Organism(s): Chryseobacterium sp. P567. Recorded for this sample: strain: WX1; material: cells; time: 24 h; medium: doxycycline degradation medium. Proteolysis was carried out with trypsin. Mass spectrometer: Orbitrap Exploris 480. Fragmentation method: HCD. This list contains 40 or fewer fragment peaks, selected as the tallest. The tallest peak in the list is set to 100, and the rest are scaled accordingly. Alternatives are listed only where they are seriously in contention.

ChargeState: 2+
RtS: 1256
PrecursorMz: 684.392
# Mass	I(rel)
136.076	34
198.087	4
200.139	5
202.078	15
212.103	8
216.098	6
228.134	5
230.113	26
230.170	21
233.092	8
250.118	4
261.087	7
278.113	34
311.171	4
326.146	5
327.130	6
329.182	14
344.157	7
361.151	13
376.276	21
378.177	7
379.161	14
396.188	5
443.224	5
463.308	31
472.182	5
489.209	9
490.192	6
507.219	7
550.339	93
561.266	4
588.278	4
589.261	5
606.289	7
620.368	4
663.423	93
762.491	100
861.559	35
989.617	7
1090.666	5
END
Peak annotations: 136.08 imm(Y), 198.09 int NT-H2O, 200.14 int QV-CO, 212.10 int TQ-H2O, 216.10 int NT, 228.13 int QV, 230.11 int TQ, 230.17 intact tag, 250.12 a(2), 261.09 b(2)-NH3, 278.11 b(2), 311.17 int TQV-H2O, 326.15 int NTQ-H2O, 329.18 int TQV, 344.16 int NTQ, 361.15 b(3)-H2O, 376.28 y(1), 379.16 b(3), 443.22 int NTQV, 463.31 y(2), 489.21 b(4)-H2O, 490.19 b(4)-NH3, 507.22 b(4), 550.34 y(3), 588.28 b(5)-H2O, 589.26 b(5)-NH3, 606.29 b(5), 663.42 y(4), 762.49 y(5), 861.56 y(6), 989.62 y(7), 1090.67 y(8)
Likeliest peptide: YNTQVVISSK[TMT6plex]
Assignment confidence: 99%
Modified residues: a TMT 6/10/11-plex tag on K10; Calculated mass: 1366.7659 Da; Share of listed intensity explained: 92%; Bonds covered: 8 of 9; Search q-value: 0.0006